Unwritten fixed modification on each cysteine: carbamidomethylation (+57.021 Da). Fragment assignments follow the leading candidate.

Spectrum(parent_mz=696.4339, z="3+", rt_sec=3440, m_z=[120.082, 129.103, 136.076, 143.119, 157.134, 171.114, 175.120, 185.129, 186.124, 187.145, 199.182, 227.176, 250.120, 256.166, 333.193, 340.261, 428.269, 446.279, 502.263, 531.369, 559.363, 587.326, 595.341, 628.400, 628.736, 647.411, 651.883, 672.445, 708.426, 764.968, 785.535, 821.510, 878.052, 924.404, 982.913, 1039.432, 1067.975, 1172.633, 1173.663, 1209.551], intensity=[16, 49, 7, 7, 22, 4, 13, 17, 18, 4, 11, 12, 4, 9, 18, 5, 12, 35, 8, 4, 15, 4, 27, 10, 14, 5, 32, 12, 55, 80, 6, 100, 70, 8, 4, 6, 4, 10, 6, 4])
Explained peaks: 175.120 = y1 | 595.341 = y10^2 | 651.883 = y11^2 | 708.426 = y12^2 | 764.968 = y13^2 | 821.510 = y14^2 | 878.052 = y15^2 | 628.400 = y16^3 | 647.411 = y17^3 | 333.193 = b3 | 446.279 = b4 | 559.363 = b5 | 672.445 = b6 | 785.535 = b7 | 428.269 = b4-18 | 531.369 = a5 | 186.124 = int. GK | 199.182 = int. LL-28 | 227.176 = int. LL | 340.261 = int. LLL | 120.082 = imm. F | 628.736 = y16^3 13C
Candidate peptides:
* FGKLLLLLPSLRFITAER (90%)
Mods: none | Molecular formula: C100H167N25O23 | Precursor error: +6.3 ppm | Matched intensity: 76% | Taxon: Homo sapiens | Neutral mass: 2086.280 Da | Order not shown by the fragments: P9-E17

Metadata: Taxon: Homo sapiens. Protein digestion was performed with trypsin. MS/MS fragmentation: HCD.